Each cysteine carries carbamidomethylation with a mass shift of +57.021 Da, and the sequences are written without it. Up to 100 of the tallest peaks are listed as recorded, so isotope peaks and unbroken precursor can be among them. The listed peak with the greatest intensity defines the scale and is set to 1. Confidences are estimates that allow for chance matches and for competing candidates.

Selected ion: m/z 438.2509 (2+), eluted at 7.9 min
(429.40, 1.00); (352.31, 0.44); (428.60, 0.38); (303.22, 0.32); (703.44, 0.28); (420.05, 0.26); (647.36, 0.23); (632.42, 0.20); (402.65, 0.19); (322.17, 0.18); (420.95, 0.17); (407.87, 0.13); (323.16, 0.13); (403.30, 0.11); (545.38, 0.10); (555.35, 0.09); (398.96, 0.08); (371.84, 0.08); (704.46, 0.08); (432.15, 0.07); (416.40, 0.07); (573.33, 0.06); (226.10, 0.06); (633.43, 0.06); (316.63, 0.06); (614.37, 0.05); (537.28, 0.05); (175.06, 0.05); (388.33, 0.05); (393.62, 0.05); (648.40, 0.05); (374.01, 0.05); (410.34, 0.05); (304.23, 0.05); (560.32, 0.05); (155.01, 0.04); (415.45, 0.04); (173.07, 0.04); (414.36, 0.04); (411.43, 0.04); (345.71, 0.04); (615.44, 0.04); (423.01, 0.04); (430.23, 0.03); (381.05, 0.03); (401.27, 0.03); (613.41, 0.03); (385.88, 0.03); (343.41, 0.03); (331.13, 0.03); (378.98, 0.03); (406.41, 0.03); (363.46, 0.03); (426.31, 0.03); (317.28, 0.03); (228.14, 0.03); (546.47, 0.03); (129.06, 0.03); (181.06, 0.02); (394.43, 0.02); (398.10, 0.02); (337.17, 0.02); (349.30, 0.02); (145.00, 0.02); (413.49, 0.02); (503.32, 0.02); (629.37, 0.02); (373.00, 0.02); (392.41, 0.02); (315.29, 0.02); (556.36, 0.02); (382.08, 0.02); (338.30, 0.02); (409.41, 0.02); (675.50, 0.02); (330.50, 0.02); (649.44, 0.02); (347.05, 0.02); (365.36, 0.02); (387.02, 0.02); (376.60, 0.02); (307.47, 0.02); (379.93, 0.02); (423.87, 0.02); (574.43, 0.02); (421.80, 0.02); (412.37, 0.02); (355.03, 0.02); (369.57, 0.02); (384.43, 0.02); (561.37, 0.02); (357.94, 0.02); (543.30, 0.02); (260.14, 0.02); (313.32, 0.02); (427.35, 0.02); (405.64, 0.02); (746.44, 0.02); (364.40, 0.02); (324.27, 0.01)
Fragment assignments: 429.40 (precursor-H2O^2) | 352.31 (y6^2) | 303.22 (y2) | 703.44 (y6) | 632.42 (y5) | 402.65 (y7^2) | 545.38 (y4) | 555.35 (b6-H2O) | 704.46 (y6 iso1) | 573.33 (b6) | 226.10 (b3-H2O) | 633.43 (y5 iso1) | 614.37 (y5-H2O) | 175.06 (y1) | 173.07 (b2) | 331.13 (b4) | 426.31 (b5-H2O) | 546.47 (y4 iso1) | 556.36 (b6-H2O iso1) | 574.43 (b6 iso1)
Best candidate: ATASLEKR [99%]
Molecular formula: C36H66N12O13 | Calculated mass: 874.4872 Da | Bonds covered: 6 of 7 | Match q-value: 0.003 | Protein: NADH dehydrogenase-like protein YjlD (yjlD, P80861) | Location: 214-221 | Neutral mass: 874.487 Da

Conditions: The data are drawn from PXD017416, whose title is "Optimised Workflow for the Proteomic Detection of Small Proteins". This one is from Bacillus subtilis subsp. subtilis str. 168. The sample: strain: 168 trp+; material: cells (intracellular proteins); extract: Arg-C digest; method: LTQ Orbitrap Elite, CID. Fragmentation by CID. Fragment masses are of low resolution, good to about 0.5 m/z.